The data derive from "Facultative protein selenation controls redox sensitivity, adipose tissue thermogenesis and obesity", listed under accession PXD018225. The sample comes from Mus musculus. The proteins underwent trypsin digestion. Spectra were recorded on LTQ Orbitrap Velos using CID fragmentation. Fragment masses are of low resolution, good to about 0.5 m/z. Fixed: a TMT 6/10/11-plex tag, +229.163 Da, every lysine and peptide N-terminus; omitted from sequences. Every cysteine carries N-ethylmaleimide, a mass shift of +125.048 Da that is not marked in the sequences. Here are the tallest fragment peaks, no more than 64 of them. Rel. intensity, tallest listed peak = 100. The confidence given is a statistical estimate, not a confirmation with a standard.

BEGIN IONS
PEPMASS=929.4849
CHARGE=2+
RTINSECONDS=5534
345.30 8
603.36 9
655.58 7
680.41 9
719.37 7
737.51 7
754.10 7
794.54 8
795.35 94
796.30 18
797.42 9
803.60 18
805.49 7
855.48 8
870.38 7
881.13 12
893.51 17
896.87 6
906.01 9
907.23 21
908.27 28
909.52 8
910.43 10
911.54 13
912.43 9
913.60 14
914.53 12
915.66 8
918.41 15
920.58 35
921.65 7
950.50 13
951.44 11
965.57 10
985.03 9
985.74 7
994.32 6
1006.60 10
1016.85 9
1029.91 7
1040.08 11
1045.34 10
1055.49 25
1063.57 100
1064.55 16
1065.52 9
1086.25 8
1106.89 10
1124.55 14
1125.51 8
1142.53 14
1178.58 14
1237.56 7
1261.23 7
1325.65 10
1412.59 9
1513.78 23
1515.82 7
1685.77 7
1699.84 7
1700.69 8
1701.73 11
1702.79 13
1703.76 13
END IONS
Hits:
1. DTSFDLFSISNINR (confident, 99%)
PTMs: only the fixed ones | Chemical formula: C79[13C]4H129N20[15N]O27 | Share of listed intensity explained: 48% | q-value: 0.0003 | Residues the ladder does not order: S10-R14
Peak annotations:
| m/z | ion |
|---|---|
| 345.30 | b1 |
| 603.36 | y5 |
| 680.41 | b4 |
| 795.35 | b5 |
| 796.30 | b5 M+1 |
| 920.58 | parent-H2O^2 |
| 950.50 | y8 |
| 1055.49 | b7 |
| 1063.57 | y9 |
| 1064.55 | y9 M+1 |
| 1124.55 | b8-H2O |
| 1125.51 | b8-H2O M+1 |
| 1142.53 | b8 |
| 1178.58 | y10 |
| 1237.56 | b9-H2O |
| 1325.65 | y11 |
| 1412.59 | y12 |
| 1513.78 | y13 |